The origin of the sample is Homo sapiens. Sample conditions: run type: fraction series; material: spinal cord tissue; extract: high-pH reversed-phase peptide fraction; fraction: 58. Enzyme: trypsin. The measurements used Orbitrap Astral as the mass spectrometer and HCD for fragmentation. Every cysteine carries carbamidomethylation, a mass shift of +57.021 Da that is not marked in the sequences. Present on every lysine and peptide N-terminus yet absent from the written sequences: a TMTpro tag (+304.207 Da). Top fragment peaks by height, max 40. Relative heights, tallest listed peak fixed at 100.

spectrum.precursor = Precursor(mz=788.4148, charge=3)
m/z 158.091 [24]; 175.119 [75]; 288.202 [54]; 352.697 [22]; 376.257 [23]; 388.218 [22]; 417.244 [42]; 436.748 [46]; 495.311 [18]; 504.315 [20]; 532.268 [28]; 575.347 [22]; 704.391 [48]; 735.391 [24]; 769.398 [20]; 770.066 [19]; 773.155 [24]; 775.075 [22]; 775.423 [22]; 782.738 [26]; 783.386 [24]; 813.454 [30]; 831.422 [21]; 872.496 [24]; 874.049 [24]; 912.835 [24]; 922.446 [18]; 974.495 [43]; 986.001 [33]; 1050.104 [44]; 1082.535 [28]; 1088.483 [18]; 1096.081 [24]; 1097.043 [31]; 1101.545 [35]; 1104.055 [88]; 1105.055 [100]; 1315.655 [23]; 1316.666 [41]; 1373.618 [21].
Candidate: AQAEAQQPTFDALRDELR
Confidence in the match: 99%
Modifications: only the fixed ones | Elemental formula: C95[13C]7H164N28[15N]2O34 | Calculated monoisotopic mass: 2362.2202 Da | Mass error: +1.0 ppm | Matched intensity: 39% | Backbone bonds with an ion: 10 of 17 | Protein match: Plectin (PLEC, Q15149) | Residues: 1274-1291 | Species: Homo sapiens
Matched peaks:
m/z 158.091 [24] (y1-17); 175.119 [75] (y1); 288.202 [54] (y2); 352.697 [22] (n/a); 376.257 [23] (b1); 388.218 [22] (n/a); 417.244 [42] (y3); 436.748 [46] (y7^2); 495.311 [18] (n/a); 504.315 [20] (b2); 532.268 [28] (y4); 575.347 [22] (b3); 704.391 [48] (b4); 735.391 [24] (n/a); 769.398 [20] (n/a); 770.066 [19] (n/a); 773.155 [24] (n/a); 775.075 [22] (n/a); 775.423 [22] (b5); 782.738 [26] (p-17^3); 783.386 [24] (n/a); 813.454 [30] (n/a); 831.422 [21] (n/a); 872.496 [24] (y7); 874.049 [24] (n/a); 912.835 [24] (n/a); 922.446 [18] (n/a); 974.495 [43] (n/a); 986.001 [33] (y17-17^2); 1050.104 [44] (n/a); 1082.535 [28] (n/a); 1088.483 [18] (n/a); 1096.081 [24] (n/a); 1097.043 [31] (n/a); 1101.545 [35] (n/a); 1104.055 [88] (n/a); 1105.055 [100] (n/a); 1315.655 [23] (y11-17); 1316.666 [41] (n/a); 1373.618 [21] (n/a).